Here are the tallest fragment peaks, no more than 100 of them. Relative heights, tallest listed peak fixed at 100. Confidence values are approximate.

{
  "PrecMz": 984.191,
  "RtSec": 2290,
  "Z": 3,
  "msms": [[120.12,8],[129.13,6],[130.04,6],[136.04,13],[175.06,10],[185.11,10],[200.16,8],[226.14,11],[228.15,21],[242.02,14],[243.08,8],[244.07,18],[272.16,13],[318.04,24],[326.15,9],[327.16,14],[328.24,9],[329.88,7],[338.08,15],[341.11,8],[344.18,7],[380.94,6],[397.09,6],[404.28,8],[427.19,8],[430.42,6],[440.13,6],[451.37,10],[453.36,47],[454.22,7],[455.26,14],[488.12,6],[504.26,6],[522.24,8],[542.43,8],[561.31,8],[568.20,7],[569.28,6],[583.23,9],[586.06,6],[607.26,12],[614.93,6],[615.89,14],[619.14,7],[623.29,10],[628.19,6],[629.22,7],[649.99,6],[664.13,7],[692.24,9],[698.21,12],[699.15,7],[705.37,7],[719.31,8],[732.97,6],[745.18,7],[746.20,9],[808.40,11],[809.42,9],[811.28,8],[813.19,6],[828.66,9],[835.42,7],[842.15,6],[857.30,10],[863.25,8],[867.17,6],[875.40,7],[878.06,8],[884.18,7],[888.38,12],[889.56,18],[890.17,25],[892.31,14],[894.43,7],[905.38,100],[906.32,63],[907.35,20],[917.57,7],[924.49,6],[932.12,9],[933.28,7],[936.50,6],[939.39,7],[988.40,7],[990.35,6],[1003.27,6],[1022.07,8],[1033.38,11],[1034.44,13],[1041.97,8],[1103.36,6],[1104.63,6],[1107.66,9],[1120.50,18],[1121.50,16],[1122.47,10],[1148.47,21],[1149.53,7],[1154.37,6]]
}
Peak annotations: 175.06 y1 +R | 338.08 y2 +Y | 226.14 y3²⁺ +L | 808.40 y6 +PFL | 905.38 y7 +P | 453.36 y7²⁺ | 1033.38 y8 +Q | 1120.50 y9 +S | 228.15 b2 +LN | 664.13 b6 | 892.31 b8 +VE | 888.38 y7-NH3 | 120.12 imm. F | 136.04 imm. Y | 906.32 y7 iso1 | 1121.50 y9 iso1
Assignment: LNTTSFVEPITGSLELQSQPPFLLYR [fairly confident, 90%]
Elemental formula: C136H212N32O41
Intensity explained: 34%

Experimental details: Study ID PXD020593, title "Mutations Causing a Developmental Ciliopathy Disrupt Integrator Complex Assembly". Species in the dataset: Drosophila melanogaster and Homo sapiens. Digested with trypsin. Source instrument: Orbitrap Fusion. Fragments were measured at unit resolution, so match them within 0.5 m/z.